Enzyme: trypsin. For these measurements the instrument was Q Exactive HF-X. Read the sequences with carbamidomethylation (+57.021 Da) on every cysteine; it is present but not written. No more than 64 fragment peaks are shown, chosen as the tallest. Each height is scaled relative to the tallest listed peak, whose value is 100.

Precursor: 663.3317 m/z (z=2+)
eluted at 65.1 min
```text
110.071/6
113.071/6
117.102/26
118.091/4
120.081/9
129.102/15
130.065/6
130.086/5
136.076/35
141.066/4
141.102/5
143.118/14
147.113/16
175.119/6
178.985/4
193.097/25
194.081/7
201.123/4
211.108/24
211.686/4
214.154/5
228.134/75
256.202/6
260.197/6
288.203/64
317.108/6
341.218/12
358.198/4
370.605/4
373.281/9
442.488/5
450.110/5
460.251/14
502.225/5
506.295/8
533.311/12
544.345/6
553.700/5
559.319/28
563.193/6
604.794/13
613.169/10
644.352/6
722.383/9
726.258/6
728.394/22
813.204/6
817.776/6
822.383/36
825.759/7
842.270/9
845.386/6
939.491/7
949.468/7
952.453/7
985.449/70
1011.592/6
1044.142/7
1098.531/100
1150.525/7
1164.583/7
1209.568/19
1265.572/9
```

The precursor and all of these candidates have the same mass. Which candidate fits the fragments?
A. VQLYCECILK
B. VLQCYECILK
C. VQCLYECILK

A (VQLYCECILK). Series b and y, matched ions: 9 for A, 6 for B and 6 for C.

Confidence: 0.99
Peaks accounted for: 147.113 (y(1)); 260.197 (y(2)); 373.281 (y(3)); 533.311 (y(4)); 822.383 (y(6)); 985.449 (y(7)); 1098.531 (y(8)); 228.134 (b(2)); 341.218 (b(3)); 129.102 (y(1)-H2O); 130.086 (y(1)-NH3); 1209.568 (y(9)-NH3); 604.794 (y(9)-H2O 2+); 211.108 (b(2)-NH3); 450.110 (internal CEC); 563.193 (internal CECI); 136.076 (immonium Y)